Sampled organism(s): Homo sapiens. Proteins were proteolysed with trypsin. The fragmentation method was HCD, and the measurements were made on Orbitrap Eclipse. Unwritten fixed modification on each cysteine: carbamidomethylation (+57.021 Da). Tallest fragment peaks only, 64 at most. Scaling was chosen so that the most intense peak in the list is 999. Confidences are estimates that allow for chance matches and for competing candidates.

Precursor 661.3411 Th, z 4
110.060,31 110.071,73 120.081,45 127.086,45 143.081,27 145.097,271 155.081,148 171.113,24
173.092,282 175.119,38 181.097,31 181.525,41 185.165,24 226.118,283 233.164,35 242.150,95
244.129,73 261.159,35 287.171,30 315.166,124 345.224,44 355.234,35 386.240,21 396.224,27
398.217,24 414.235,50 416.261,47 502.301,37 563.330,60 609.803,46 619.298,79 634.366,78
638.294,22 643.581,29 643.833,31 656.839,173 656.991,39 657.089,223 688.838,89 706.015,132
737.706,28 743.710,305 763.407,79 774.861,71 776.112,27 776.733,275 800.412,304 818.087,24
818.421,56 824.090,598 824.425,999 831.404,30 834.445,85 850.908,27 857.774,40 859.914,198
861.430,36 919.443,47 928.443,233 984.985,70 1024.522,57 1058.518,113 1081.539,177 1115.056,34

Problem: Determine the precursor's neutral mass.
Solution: Take the m/z, subtract 1.00728, multiply what remains by 4, and you get 2641.335 Da.

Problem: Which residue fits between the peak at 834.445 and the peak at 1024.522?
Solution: A difference of 190.077 is observed; it matches tryptophan (W) with oxidation to kynurenine, residue mass 190.074.

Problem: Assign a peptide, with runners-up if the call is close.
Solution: ATAAVIFLHGLGDTGHGW(+3.99)AEAFAGIR [very likely]

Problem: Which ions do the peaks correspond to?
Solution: immonium H 110.071, immonium F 120.081, internal AA 143.081, a(2) 145.097, b(2)-H2O 155.081, internal AV 171.113, b(2) 173.092, y(1) 175.119, b(3)-H2O 226.118, internal IF-CO 233.164, internal AAV 242.150, b(3) 244.129, internal IF 261.159, a(4) 287.171, b(4) 315.166, y(3) 345.224, internal AAVI 355.234, a(5) 386.240, b(5)-H2O 396.224, internal FLH 398.217, b(5) 414.235, y(4) 416.261, y(5) 563.330, y(11)++ 609.803, y(18)+++ 619.298, y(6) 634.366, y(25)++++ 643.581, y(25)++++ isotope 643.833, precursor-H2O++++ 656.839, y(19)+++ 656.991, precursor-NH3++++ 657.089, y(13)++ 688.838, y(20)+++ 706.015, y(21)+++ 743.710, y(7) 763.407, y(15)++ 774.861, y(22)+++ 776.733, y(23)+++ 800.412, y(24)+++ 824.090, y(24)+++ isotope 824.425, y(16)++ 831.404, y(8) 834.445, y(17)-H2O++ 850.908, y(25)+++ 857.774, y(17)++ 859.914, y(18)-H2O++ 919.443, y(18)++ 928.443, y(19)++ 984.985, y(9) 1024.522, y(20)++ 1058.518, y(10) 1081.539, y(21)++ 1115.056